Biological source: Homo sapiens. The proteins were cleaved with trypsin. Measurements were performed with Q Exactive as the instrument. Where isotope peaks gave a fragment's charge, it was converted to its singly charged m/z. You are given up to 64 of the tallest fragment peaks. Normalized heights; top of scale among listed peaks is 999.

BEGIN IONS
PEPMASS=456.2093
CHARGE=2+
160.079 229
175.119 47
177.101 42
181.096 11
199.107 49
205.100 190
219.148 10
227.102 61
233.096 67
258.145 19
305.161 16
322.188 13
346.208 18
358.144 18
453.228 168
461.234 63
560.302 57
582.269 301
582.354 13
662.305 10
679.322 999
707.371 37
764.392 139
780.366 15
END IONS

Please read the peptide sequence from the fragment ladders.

Given a precursor m/z of 456.2093 and a charge of 2+, the neutral mass equals 910.404 Da.

We read the y series from the C-terminus, starting from water plus a proton (19.018):
y1 175.119: +156.101 = R
y2 322.188: +147.069 = F
y3 453.228: +131.040 = M
y4 582.269: +129.041 = E
y5 679.322: +97.053 = P
y6 780.366: +101.044 = T
The last y ion falls 131.05 short of MH+, which corresponds to M

So the match is MTPEMFR, and its mass works out to 910.404 Da.

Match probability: 99%
Peak identities: {"y5": 679.322, "y4": 582.269, "a2": 205.100, "y3": 453.228, "b2": 233.096, "int(PE)": 227.102, "int(TP)": 199.107, "y1": 175.119, "int(PEM)": 358.144, "y2-NH3": 305.161, "y6": 780.366, "y2": 322.188, "int(TP-H2O)": 181.096}